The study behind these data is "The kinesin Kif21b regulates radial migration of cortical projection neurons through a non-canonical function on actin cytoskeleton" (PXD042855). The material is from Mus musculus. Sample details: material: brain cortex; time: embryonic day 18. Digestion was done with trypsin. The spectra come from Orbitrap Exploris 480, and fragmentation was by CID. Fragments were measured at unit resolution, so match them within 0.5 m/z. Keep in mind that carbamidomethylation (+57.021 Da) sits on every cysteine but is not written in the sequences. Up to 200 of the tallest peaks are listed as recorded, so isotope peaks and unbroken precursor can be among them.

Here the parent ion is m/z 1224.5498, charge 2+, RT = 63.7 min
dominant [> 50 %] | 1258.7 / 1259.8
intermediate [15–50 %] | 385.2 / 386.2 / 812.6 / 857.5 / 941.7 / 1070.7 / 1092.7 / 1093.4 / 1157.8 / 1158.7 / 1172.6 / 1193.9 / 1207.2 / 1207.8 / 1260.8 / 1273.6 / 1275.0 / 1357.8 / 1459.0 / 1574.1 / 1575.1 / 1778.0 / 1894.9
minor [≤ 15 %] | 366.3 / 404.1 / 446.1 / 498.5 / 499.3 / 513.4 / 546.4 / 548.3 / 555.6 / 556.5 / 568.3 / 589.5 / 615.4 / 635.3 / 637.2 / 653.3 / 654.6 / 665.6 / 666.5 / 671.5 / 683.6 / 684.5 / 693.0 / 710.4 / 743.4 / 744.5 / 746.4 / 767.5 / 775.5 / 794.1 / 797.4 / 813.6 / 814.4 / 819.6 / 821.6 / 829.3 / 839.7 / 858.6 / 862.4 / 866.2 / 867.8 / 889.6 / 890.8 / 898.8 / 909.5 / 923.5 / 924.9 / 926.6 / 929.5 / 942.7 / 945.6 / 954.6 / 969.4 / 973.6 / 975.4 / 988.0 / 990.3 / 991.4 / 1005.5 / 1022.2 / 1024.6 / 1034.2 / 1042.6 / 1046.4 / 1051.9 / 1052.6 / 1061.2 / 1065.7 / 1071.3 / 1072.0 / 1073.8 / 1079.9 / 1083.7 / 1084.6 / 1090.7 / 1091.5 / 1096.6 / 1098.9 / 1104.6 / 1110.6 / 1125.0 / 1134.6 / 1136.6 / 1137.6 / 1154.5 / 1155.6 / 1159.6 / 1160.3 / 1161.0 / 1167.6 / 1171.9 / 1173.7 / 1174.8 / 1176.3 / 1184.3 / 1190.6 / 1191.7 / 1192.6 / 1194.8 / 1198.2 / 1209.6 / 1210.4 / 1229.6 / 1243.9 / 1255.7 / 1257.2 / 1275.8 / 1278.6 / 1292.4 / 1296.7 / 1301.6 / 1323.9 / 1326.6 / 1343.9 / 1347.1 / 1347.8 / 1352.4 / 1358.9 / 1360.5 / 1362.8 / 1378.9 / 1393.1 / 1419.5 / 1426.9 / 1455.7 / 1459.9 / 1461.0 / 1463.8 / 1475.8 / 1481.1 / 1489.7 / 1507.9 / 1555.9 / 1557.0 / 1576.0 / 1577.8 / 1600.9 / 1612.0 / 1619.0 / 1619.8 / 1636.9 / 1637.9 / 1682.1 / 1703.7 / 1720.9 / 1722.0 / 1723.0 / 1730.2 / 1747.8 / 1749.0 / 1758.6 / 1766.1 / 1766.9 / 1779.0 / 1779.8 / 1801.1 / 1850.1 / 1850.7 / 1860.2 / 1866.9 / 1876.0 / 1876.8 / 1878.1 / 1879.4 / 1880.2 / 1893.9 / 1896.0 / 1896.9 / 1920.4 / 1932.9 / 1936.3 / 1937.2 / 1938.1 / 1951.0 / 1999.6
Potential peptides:
1. TYTM(ox)GTGFDTVTSEEEQGIIPR [almost certain]
Formula: C104H162N26O40S
Cleavages seen: 17 of 21
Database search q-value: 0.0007
Protein: Kinesin-like protein KIF21B (Kif21b, Q9QXL1)
Position in protein: 94-115
Organism: Mus musculus
Residues whose order the peaks leave open: T1-Y2, G5-T6, I20-R22
Explained peaks:
y3 385.2
y4 498.5
y5 555.6
y6 683.6
y7 812.6
y8 941.7
y9 1070.7
y10 1157.8
y11 1258.7
y12 1357.8
y13 1459.0
y14 1574.1
y15 1720.9
y16 1778.0
y20^2+ 1092.7
b3 366.3
b4 513.4
b6 671.5
b11 1190.6
b13 1378.9
b14 1507.9
b15 1636.9
b17 1893.9
b18 1951.0
y6-H2O 665.6
y14-H2O 1555.9
b6-H2O 653.3
b7-H2O 710.4
b8-H2O 857.5
b11-H2O 1172.6
b12-H2O 1273.6
b14-H2O 1489.7
b16-H2O 1747.8
b17-NH3 1876.8
b18-H2O 1932.9
y7 isotope 813.6
b8-H2O isotope 858.6
y8 isotope 942.7
y10 isotope 1158.7
b11-H2O isotope 1173.7
b11 isotope 1191.7
y11 isotope 1259.8
y12 isotope 1358.9
y13 isotope 1459.9
y14 isotope 1575.1
b15 isotope 1637.9
y15 isotope 1722.0
b16-H2O isotope 1749.0
y16 isotope 1779.0